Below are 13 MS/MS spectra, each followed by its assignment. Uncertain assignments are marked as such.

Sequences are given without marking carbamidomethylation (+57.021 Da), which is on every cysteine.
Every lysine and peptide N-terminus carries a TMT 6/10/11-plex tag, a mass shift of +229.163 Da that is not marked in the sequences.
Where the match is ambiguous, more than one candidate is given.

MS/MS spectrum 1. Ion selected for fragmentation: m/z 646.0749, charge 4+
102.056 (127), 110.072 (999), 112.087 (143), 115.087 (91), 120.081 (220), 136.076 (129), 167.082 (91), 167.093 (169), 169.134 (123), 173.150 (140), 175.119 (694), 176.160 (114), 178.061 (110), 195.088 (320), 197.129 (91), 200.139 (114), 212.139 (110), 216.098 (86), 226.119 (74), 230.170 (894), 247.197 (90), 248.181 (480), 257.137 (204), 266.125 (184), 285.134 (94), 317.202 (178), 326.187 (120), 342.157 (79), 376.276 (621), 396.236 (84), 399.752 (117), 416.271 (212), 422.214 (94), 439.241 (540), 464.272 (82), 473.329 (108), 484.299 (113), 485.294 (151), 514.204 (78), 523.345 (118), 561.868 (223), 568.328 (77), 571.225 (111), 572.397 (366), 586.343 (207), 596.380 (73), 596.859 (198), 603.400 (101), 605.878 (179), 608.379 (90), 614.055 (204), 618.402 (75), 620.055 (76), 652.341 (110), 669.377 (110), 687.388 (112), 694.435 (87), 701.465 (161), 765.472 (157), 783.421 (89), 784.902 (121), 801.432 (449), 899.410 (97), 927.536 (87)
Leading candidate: unassigned

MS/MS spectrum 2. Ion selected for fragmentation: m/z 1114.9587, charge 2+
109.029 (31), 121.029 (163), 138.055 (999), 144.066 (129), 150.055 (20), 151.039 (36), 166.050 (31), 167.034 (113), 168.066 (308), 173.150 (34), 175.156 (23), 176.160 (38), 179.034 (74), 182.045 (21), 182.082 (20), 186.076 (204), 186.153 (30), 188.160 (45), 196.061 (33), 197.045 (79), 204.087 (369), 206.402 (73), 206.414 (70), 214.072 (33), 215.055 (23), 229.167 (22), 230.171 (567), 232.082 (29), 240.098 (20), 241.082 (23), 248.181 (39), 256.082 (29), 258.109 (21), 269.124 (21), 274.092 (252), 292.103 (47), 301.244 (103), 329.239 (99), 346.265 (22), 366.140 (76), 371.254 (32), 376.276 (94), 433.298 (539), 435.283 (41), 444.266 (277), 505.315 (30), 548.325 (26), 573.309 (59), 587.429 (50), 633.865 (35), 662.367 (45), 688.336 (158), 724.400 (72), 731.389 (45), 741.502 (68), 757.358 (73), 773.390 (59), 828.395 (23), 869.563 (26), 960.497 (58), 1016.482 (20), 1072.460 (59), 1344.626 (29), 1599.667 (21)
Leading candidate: no peptide assigned

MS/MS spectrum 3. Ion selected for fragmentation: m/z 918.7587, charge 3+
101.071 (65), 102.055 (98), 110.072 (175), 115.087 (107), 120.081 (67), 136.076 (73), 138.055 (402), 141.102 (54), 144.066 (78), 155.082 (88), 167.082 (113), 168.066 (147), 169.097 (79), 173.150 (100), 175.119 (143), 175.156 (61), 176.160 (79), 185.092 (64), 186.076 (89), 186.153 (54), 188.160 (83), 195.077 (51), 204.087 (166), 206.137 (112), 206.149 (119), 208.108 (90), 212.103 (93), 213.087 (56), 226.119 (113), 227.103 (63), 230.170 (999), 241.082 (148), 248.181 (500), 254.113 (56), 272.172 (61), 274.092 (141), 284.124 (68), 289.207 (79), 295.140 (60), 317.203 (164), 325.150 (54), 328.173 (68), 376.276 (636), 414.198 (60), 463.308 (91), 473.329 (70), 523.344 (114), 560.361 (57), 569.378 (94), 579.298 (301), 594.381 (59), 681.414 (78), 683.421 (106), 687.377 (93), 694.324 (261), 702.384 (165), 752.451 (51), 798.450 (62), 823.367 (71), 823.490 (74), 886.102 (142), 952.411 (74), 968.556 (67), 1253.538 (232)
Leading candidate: SFDDEESVDGNRPSS[Phospho]AASAFK
Probability correct: 0.55
Also possible: SFDDEESVDGNRPS[Phospho]SAASAFK [0.40]
The site of the modification is ambiguous.
Matched peaks for the first candidate:
- 376.276: y(1) +K
- 523.344: y(2) +F
- 594.381: y(3) +A
- 681.414: y(4) +S
- 752.451: y(5) +A
- 823.490: y(6) +A
- 317.203: b(1) +S
- 579.298: b(3) +FD
- 694.324: b(4) +D
- 823.367: b(5) +E
- 952.411: b(6) +E
- 1253.538: b(9) +SVD
- 702.384: y(12)-H3PO4++
- 289.207: a(1)
- 886.102: precursor-H3PO4+++
- 328.173: int GNR
- 102.055: imm. E
- 120.081: imm. F
- 230.170: tag ion

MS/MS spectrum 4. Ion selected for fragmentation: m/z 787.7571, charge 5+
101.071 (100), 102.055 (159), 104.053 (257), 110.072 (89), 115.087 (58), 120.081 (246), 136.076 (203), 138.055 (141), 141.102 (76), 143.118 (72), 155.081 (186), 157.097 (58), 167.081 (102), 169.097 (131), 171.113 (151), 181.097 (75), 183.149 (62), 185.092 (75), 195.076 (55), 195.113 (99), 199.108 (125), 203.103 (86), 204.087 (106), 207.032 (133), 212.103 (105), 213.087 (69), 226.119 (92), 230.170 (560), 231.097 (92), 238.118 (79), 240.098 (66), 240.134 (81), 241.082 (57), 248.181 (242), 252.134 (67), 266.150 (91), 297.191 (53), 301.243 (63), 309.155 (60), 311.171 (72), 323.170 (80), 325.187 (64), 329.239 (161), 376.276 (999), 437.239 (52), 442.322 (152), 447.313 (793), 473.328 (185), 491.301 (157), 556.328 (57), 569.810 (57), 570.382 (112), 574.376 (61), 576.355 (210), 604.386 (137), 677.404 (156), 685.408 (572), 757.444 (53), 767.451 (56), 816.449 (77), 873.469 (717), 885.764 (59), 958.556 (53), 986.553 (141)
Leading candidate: no confident match

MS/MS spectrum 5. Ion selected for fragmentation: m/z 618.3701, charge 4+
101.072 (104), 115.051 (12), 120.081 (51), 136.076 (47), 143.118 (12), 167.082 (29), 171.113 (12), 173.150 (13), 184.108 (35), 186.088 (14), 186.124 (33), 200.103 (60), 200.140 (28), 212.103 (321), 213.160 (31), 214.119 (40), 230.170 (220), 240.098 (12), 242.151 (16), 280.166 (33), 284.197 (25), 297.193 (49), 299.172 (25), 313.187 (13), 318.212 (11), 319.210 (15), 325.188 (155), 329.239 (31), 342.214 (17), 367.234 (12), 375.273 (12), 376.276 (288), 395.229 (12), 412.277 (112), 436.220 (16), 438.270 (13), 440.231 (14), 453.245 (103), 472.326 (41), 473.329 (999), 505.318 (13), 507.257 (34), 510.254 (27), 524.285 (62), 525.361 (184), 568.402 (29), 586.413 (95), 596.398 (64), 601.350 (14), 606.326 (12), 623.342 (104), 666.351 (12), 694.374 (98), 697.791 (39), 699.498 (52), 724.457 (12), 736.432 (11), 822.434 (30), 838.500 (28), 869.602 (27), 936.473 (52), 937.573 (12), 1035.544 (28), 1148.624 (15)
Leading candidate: VT[Phospho]IAQGGVLPNIQAVLLPK with an M+1 precursor
Probability correct: 0.98
Matched peaks:
- 376.276: y(1) +K
- 473.329: y(2) +P
- 586.413: y(3) +L
- 699.498: y(4) +L
- 869.602: y(6) +AV
- 329.239: b(1) +V
- 510.254: b(2) +T[Phospho]
- 623.342: b(3) +I
- 694.374: b(4) +A
- 822.434: b(5) +Q
- 936.473: b(7) +GG
- 1035.544: b(8) +V
- 1148.624: b(9) +L
- 568.402: y(3)-H2O
- 412.277: b(2)-H3PO4
- 525.361: b(3)-H3PO4
- 596.398: b(4)-H3PO4
- 724.457: b(5)-H3PO4
- 838.500: b(7)-H3PO4
- 937.573: b(8)-H3PO4
- 115.051: int GG
- 143.118: int AV-CO
- 171.113: int AV
- 184.108: int PN-CO
- 186.088: int QG
- 200.103: int AQ
- 212.103: int PN
- 213.160: int VL
- 214.119: int GGV
- 242.151: int IQ
- 284.197: int AVL
- 299.172: int QAV
- 313.187: int IAQ
- 325.188: int LPN
- 367.234: int GVLP
- 438.270: int LPNI
- 453.245: int PNIQ
- 524.285: int PNIQA
- 101.072: imm. Q
- 230.170: tag ion

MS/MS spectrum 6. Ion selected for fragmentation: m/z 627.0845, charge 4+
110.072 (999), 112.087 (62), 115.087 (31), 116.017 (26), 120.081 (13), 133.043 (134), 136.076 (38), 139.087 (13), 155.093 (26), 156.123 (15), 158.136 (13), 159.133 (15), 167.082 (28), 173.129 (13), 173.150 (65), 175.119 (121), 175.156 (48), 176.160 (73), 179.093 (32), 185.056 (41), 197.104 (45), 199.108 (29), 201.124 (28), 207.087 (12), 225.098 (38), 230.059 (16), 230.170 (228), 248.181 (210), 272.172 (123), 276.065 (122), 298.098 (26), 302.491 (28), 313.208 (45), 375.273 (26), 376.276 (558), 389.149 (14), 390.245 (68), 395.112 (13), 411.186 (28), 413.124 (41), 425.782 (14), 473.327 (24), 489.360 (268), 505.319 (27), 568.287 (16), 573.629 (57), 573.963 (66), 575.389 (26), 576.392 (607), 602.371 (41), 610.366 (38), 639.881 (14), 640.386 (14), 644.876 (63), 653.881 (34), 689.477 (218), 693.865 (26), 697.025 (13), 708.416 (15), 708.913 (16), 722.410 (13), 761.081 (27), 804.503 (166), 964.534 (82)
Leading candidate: RRAPS[Phospho]VANVGSHCDLSLK
Probability correct: 0.95
Matched peaks:
- 376.276: y(1) +K
- 489.360: y(2) +L
- 576.392: y(3) +S
- 689.477: y(4) +L
- 804.503: y(5) +D
- 964.534: y(6) +C
- 390.245: b(5)-H3PO4++
- 610.366: b(10)-H3PO4++
- 653.881: b(11)-H3PO4++
- 693.865: b(11)-H2O++
- 722.410: b(12)-H3PO4++
- 173.129: int LS-CO
- 197.104: int SH-CO
- 201.124: int LS
- 207.087: int SH-H2O
- 225.098: int SH
- 276.065: int CD
- 298.098: int HC
- 389.149: int CDL
- 413.124: int HCD
- 110.072: imm. H
- 112.087: imm. R-NH3
- 133.043: imm. C(cam)
- 230.170: tag ion

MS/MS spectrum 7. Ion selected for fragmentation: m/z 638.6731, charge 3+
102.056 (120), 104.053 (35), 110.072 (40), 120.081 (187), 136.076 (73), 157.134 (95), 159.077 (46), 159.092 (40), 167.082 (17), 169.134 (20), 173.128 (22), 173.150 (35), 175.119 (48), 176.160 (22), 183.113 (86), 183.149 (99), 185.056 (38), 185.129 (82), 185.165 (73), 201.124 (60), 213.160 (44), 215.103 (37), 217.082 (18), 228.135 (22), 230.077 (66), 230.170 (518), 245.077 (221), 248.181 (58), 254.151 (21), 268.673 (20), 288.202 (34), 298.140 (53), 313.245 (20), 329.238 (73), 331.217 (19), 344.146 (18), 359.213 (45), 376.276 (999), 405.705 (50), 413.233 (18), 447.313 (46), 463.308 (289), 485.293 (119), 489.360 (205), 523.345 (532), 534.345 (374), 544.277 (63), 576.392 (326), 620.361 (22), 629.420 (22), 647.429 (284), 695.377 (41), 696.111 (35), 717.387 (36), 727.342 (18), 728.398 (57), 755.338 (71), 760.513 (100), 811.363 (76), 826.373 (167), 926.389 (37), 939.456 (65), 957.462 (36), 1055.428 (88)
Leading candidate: VSS[Phospho]PMDEVLASLK
Probability correct: 0.85
Also possible: VS[Phospho]SPMDEVLASLK [0.10]
The site of the modification is ambiguous.
Matched peaks for the first candidate:
- 376.276: y(1) +K
- 489.360: y(2) +L
- 576.392: y(3) +S
- 647.429: y(4) +A
- 760.513: y(5) +L
- 329.238: b(1) +V
- 811.363: b(5)
- 926.389: b(6) +D
- 1055.428: b(7) +E
- 629.420: y(4)-H2O
- 485.293: b(3)-H3PO4
- 957.462: b(7)-H3PO4
- 344.146: int DEV
- 413.233: int EVLA
- 102.056: imm. E
- 104.053: imm. M
- 230.170: tag ion

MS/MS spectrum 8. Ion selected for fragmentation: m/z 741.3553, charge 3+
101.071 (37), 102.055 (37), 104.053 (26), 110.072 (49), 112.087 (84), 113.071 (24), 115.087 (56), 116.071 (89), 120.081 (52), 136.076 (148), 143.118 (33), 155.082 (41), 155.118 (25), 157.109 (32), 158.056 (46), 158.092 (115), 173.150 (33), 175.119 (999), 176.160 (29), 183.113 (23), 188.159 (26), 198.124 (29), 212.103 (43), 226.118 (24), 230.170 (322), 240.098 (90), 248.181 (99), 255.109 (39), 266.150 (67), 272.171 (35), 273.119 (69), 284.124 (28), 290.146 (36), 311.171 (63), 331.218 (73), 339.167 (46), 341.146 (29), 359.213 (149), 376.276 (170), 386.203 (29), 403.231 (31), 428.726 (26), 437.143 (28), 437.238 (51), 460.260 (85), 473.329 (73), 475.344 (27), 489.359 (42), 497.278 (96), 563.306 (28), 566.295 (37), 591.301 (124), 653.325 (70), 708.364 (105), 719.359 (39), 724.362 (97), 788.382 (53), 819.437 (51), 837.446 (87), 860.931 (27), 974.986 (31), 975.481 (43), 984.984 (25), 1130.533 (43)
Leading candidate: no peptide assigned

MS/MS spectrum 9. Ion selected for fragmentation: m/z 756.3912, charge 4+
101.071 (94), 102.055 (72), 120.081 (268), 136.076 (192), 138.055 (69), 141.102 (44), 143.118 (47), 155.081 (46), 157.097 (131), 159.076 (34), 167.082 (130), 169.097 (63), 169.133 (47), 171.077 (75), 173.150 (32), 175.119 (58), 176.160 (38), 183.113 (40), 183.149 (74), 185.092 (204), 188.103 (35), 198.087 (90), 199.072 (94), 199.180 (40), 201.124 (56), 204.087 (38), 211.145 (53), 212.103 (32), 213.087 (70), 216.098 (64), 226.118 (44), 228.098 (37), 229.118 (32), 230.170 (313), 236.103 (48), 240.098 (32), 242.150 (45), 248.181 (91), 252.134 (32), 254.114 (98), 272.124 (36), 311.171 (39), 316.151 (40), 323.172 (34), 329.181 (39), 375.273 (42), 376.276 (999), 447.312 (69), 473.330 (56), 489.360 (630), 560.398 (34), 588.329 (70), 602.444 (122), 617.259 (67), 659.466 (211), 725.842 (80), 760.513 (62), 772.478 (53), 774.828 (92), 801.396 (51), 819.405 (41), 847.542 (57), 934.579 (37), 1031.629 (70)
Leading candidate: no peptide assigned

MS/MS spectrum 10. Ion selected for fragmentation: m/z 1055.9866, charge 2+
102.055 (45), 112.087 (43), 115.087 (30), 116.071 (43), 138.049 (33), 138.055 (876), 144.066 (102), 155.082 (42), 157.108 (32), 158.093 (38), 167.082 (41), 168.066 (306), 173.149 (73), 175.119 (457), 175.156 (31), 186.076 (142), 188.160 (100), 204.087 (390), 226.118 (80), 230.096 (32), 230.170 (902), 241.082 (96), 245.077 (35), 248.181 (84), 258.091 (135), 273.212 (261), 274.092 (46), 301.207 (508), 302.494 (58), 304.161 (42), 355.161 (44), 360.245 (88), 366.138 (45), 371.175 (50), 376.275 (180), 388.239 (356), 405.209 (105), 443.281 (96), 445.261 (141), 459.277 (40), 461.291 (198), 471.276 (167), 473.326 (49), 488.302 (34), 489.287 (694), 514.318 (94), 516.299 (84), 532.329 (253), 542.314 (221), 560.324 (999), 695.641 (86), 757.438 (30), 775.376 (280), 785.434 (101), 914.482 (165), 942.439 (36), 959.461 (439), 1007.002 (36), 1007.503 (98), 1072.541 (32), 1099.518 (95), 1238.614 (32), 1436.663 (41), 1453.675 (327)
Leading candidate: ASTAPGAEAS[Phospho]PSPCITER
Probability correct: 0.98
Matched peaks:
- 175.119: y(1) +R
- 304.161: y(2) +E
- 405.209: y(3) +T
- 775.376: y(6) +PCI
- 959.461: y(8) +PS
- 301.207: b(1) +A
- 388.239: b(2) +S
- 489.287: b(3) +T
- 560.324: b(4) +A
- 785.434: b(7) +PGA
- 914.482: b(8) +E
- 157.108: y(1)-H2O
- 158.093: y(1)-NH3
- 942.439: y(8)-NH3
- 1099.518: y(10)-H3PO4
- 1453.675: y(14)-H3PO4
- 471.276: b(3)-H2O
- 542.314: b(4)-H2O
- 1238.614: b(12)-H3PO4
- 273.212: a(1)
- 360.245: a(2)
- 461.291: a(3)
- 532.329: a(4)
- 757.438: a(7)
- 1007.002: precursor-H3PO4++
- 155.082: int PG
- 226.118: int APG
- 230.096: int PC-CO
- 258.091: int PC
- 355.161: int PGAE
- 371.175: int PCI
- 102.055: imm. E
- 112.087: imm. R-NH3
- 230.170: tag ion

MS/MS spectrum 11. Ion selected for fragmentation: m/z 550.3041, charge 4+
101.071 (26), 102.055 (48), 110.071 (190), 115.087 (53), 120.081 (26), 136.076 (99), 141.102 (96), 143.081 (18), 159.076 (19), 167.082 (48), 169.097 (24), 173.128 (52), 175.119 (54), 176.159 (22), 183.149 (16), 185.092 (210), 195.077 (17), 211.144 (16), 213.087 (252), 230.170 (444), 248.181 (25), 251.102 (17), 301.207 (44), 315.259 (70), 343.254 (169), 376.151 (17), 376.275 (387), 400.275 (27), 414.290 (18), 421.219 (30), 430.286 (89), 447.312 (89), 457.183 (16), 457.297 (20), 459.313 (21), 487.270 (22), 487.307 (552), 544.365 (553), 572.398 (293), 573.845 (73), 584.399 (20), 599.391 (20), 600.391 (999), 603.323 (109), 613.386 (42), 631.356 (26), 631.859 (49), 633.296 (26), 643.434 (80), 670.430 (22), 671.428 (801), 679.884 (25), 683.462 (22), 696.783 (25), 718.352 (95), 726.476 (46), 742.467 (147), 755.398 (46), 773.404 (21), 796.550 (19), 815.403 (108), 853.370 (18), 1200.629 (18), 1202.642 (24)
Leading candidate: LSGLAAPDYTRLS[Phospho]PAK
Probability correct: 0.95
Matched peaks:
- 376.275: y(1) +K
- 447.312: y(2) +A
- 544.365: y(3) +P
- 343.254: b(1) +L
- 430.286: b(2) +S
- 487.307: b(3) +G
- 600.391: b(4) +L
- 671.428: b(5) +A
- 742.467: b(6) +A
- 613.386: y(4)-H3PO4
- 726.476: y(5)-H3PO4
- 573.845: y(8)-H3PO4++
- 631.356: y(9)-H3PO4++
- 679.884: y(10)-H3PO4++
- 315.259: a(1)
- 459.313: a(3)
- 572.398: a(4)
- 643.434: a(5)
- 115.087: int AA-CO
- 141.102: int AP-CO
- 143.081: int AA
- 169.097: int AP
- 185.092: int PD-CO
- 213.087: int PD
- 376.151: int PDY
- 421.219: int YTR
- 633.296: int PDYTR
- 136.076: imm. Y
- 230.170: tag ion

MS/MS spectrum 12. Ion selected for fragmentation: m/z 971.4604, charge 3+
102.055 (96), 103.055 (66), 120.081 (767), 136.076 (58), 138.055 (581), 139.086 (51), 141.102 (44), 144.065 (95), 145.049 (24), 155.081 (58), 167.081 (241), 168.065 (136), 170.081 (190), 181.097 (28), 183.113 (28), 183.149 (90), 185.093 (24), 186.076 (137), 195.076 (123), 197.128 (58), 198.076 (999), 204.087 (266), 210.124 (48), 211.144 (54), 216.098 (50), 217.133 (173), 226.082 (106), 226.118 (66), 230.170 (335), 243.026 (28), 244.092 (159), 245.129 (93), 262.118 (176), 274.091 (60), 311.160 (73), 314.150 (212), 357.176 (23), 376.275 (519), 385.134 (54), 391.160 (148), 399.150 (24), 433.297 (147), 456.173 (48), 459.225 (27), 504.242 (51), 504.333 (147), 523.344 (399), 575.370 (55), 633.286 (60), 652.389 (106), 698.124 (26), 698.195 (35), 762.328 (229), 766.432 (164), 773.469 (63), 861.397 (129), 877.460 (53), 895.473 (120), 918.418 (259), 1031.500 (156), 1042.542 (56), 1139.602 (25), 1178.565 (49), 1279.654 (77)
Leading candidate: NCEEVGLFNELAS[Phospho]PFENEFK with an M+1 precursor
Probability correct: 0.99
Matched peaks:
- 376.275: y(1) +K
- 523.344: y(2) +F
- 652.389: y(3) +E
- 766.432: y(4) +N
- 895.473: y(5) +E
- 1042.542: y(6) +F
- 1139.602: y(7) +P
- 504.242: b(2) +NC
- 633.286: b(3) +E
- 762.328: b(4) +E
- 861.397: b(5) +V
- 918.418: b(6) +G
- 1031.500: b(7) +L
- 1178.565: b(8) +F
- 877.460: y(5)-H2O
- 1279.654: y(9)-H3PO4
- 357.176: int NEL
- 391.160: int FNE
- 102.055: imm. E
- 120.081: imm. F
- 230.170: tag ion

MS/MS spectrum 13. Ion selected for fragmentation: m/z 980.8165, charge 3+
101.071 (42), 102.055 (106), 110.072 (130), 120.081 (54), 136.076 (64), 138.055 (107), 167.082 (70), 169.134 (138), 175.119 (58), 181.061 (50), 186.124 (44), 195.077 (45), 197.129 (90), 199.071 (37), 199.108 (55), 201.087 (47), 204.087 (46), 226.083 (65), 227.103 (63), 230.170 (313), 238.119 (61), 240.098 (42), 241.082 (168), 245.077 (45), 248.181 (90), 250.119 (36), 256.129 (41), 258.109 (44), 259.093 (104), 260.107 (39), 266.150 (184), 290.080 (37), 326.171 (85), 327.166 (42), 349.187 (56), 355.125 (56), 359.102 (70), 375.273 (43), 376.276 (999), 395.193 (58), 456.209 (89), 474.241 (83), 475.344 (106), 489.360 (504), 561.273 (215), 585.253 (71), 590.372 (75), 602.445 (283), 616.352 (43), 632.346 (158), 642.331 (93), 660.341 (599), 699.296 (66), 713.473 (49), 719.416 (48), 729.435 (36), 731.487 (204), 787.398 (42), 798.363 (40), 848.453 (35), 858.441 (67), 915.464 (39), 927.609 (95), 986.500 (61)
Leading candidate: EDSVPTGAEENVVCES[Phospho]PVEIIK with an M+1 precursor
Probability correct: 0.98
Matched peaks:
- 376.276: y(1) +K
- 489.360: y(2) +I
- 602.445: y(3) +I
- 731.487: y(4) +E
- 927.609: y(6) +PV
- 474.241: b(2) +ED
- 561.273: b(3) +S
- 660.341: b(4) +V
- 858.441: b(6) +PT
- 915.464: b(7) +G
- 986.500: b(8) +A
- 713.473: y(4)-H2O
- 642.331: b(4)-H2O
- 632.346: a(4)
- 169.134: int VP-CO
- 197.129: int VP
- 199.108: int PT
- 201.087: int AE
- 238.119: int PTG-H2O
- 240.098: int GAE-H2O
- 241.082: int EE-H2O
- 256.129: int PTG
- 258.109: int GAE
- 259.093: int EE
- 260.107: int VC
- 290.080: int CE
- 326.171: int PVE
- 327.166: int PTGA
- 456.209: int PTGAE
- 585.253: int PTGAEE
- 102.055: imm. E
- 230.170: tag ion

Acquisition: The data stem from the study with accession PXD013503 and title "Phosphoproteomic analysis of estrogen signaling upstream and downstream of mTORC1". The sample is from Homo sapiens. The peptides were measured on Q Exactive.